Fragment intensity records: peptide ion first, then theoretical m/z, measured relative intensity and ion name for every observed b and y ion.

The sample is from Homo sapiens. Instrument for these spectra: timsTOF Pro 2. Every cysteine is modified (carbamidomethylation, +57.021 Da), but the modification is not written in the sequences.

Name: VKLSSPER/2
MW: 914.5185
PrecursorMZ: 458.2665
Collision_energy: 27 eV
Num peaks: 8
304.162 266 y2
401.214 478 y3
488.246 357 y4
575.278 539 y5
612.372 139 b6
688.362 999 y6
741.414 745 b7
816.457 333 y7

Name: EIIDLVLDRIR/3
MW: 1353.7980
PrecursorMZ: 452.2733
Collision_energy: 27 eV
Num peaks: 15
222.656 124 y3++
280.169 106 y4++
288.203 155 y2
336.711 166 y5++
386.245 191 y6++
442.787 338 y7++
444.304 39 y3
500.301 999 y8++
556.843 486 y9++
559.331 61 y4
613.385 80 y10++
672.415 134 y5
771.484 87 y6
884.568 38 y7
999.595 54 y8

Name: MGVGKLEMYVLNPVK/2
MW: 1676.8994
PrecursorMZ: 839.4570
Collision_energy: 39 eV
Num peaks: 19
288.138 427 b3
343.234 999 y3
345.159 351 b4
457.277 627 y4
473.254 744 b5
570.361 365 y5
586.338 544 b6
669.429 407 y6
715.381 455 b7
832.493 351 y7
846.421 469 b8
963.533 517 y8
1009.485 338 b9
1092.576 441 y9
1108.553 69 b10
1205.660 558 y10
1221.637 282 b11
1333.755 158 y11
1335.680 276 b12

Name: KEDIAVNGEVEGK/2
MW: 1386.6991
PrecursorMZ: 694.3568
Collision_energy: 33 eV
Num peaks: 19
333.177 299 y3
373.172 980 b3
432.245 523 y4
486.256 504 b4
557.293 999 b5
618.309 672 y6
656.361 486 b6
732.352 495 y7
770.404 541 b7
827.426 308 b8
831.421 625 y8
902.458 467 y9
956.468 290 b9
1015.542 616 y10
1055.537 373 b10
1130.569 476 y11
1184.579 401 b11
1241.601 93 b12
1259.611 560 y12

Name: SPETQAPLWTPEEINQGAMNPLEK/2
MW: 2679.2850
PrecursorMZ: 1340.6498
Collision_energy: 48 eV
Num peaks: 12
486.292 394 y4
543.241 971 b5
600.335 732 y5
614.278 788 b6
731.376 999 y6
824.415 478 b8
859.434 844 y8
987.493 324 y9
1010.494 859 b9
1111.542 366 b10
1343.662 591 y12
1569.758 506 y14

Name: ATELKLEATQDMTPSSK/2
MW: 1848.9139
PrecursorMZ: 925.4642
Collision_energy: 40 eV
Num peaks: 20
234.145 744 y2
302.135 574 b3
415.219 298 b4
418.230 627 y4
519.277 393 y5
543.314 829 b5
650.318 595 y6
656.398 999 b6
765.345 117 y7
785.440 372 b7
856.477 276 b8
893.403 138 y8
957.525 213 b9
994.451 563 y9
1065.488 393 y10
1194.531 553 y11
1200.611 468 b11
1307.615 298 y12
1432.699 308 b13
1435.710 298 y13

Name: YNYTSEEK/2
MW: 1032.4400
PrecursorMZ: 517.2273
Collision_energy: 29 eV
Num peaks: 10
276.155 116 y2
278.114 340 b2
405.198 168 y3
441.177 132 b3
492.230 679 y4
542.225 104 b4
593.278 767 y5
756.341 999 y6
758.299 96 b6
870.384 863 y7

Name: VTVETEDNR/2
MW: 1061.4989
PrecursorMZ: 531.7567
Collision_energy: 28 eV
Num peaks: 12
201.123 120 b2
289.162 131 y2
404.189 127 y3
429.234 120 b4
530.282 69 b5
533.231 134 y4
634.279 360 y5
659.325 95 b6
763.322 999 y6
862.390 635 y7
888.395 70 b8
963.438 270 y8

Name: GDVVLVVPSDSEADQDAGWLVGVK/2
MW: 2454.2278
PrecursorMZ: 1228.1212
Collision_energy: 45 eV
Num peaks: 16
272.124 458 b3
303.203 214 y3
371.193 190 b4
402.271 400 y4
484.277 244 b5
583.345 999 b6
682.413 853 b7
758.456 249 y7
779.466 327 b8
829.493 171 y8
944.520 117 y9
981.525 112 b10
1068.557 161 b11
1197.600 244 b12
1258.643 122 y12
1589.744 54 y15

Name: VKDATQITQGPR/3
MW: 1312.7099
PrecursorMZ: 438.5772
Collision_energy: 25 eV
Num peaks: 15
272.172 250 y2
322.174 432 b6++
329.193 436 y3
336.195 365 y6++
343.198 220 b3
414.235 224 b4
429.240 265 b8++
457.252 537 y4
515.282 231 b5
558.299 999 y5
643.341 679 b6
671.383 581 y6
756.425 250 b7
799.442 78 y7
857.473 339 b8

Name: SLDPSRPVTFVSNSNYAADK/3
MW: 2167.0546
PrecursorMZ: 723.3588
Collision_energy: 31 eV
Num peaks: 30
262.140 210 y2
316.150 710 b3
333.177 335 y3
404.214 191 y4
477.256 611 b9++
485.217 480 y9++
534.751 302 y10++
550.790 421 b10++
567.277 177 y5
600.325 835 b11++
608.286 375 y11++
643.841 191 b12++
656.336 427 b6
658.810 815 y12++
681.320 579 y6
700.862 256 b13++
744.378 348 b14++
753.389 408 b7
768.352 473 y7
852.457 414 b8
882.395 532 y8
918.450 999 b17++
926.963 880 y17++
953.505 559 b9
969.427 762 y9
984.477 868 y18++
1068.496 762 y10
1100.573 237 b10
1199.642 276 b11
1215.564 72 y11